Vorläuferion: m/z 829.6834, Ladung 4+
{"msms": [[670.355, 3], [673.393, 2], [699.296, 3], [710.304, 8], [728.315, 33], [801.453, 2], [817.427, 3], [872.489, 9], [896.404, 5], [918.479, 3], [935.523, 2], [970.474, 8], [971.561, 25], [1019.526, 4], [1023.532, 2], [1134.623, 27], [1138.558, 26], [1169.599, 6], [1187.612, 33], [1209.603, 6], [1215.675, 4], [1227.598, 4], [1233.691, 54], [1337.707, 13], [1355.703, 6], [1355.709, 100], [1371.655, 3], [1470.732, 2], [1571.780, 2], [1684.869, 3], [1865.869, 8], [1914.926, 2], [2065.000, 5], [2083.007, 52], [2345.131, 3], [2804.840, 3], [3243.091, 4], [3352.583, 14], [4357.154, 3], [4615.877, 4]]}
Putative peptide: KGSITSVQAVYVPADDLTDPAPATTFSHLDAK
Assignment confidence: 0.90
Lower-ranked matches: none close
PTMs: none | Calculated mass: 3314.6671 Da | Protein: ATP synthase subunit beta (atpD, Q180W5) | Residues whose order the peaks leave open: K1-V7, P13-A14, P20-A21, P22-A23, S27-K32
Marked peaks: y6 670.355, b7 673.393, b8 801.453, y7 817.427, b9 872.489, y8 918.479, b10 971.561, y9 1019.526, b11 1134.623, y11-H2O 1169.599, y11 1187.612, b12-H2O 1215.675, b12 1233.691, y13-H2O 1337.707, y13 1355.703, y14 1470.732, y15 1571.780, y16 1684.869, y18 1914.926, y20-H2O 2065.000, y20 2083.007, y22 2345.131

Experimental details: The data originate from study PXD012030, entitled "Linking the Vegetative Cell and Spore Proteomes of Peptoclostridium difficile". Material from Clostridioides difficile 630 was analysed. Conditions of this sample: strain: 630; method: 15N metabolic labelling; ZIC-HILIC fractionation; nanoLC FT-ICR MS/MS. Proteolysis was carried out with trypsin.